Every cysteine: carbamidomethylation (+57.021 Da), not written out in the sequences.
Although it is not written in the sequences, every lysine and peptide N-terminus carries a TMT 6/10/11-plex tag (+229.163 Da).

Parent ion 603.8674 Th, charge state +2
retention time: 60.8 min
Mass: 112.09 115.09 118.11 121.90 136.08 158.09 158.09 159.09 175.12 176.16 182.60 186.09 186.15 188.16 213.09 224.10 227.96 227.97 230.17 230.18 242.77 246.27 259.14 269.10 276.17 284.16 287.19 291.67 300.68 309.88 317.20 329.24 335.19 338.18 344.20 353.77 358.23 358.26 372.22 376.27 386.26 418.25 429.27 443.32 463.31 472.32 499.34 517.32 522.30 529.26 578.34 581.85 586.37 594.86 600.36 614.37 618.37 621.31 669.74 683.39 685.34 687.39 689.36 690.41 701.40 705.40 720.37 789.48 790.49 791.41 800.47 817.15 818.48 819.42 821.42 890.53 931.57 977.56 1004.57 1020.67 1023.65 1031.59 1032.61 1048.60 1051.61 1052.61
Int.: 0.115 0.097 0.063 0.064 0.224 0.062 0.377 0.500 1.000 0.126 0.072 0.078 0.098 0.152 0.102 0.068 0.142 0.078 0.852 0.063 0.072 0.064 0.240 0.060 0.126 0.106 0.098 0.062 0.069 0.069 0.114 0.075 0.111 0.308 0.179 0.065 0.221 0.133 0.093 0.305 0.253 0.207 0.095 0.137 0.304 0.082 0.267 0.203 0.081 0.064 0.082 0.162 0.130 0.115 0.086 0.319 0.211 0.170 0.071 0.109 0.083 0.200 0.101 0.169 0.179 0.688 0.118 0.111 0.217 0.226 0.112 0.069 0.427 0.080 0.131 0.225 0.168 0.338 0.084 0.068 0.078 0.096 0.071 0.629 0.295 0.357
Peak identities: 112.09 [imm. R-NH3]; 158.09 [y1-NH3]; 175.12 [y1]; 230.17 [intact tag]; 259.14 [y2-NH3]; 276.17 [y2]; 317.20 [b1]; 372.22 [y3-NH3]; 418.25 [b2]; 517.32 [b3]; 594.86 [precursor-H2O(2+)]; 600.36 [b4-H2O]; 618.37 [b4]; 687.39 [b5-H2O]; 690.41 [y6]; 705.40 [b5]; 789.48 [y7]; 790.49 [a6]; 800.47 [b6-H2O]; 818.48 [b6]; 890.53 [y8]; 931.57 [b7]; 1032.61 [b8]
Candidate: STVTSLLTR (0.99)
PTMs: only the fixed ones
Mass error: +1.7 ppm
Matched intensity: 40%
Bond coverage: 8 of 8
Source protein: Cytosolic Fe-S cluster assembly factor Nubp1 homolog (Nubp1, Q9VJI9)
Position in protein: 70-78

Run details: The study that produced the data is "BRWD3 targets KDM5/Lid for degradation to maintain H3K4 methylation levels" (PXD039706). Sample source (organism): Drosophila melanogaster. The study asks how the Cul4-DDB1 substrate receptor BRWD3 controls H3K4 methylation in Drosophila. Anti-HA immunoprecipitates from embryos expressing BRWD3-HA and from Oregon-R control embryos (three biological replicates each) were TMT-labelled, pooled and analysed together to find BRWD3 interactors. Experimental condition: material: embryos; time: 18-24 h after egg laying; extract: anti-HA immunoprecipitation; mixed conditions: BRWD3-HA IP and Oregon-R control IP, 3 replicates each. Proteins were digested with trypsin. Measured on Orbitrap Fusion (HCD).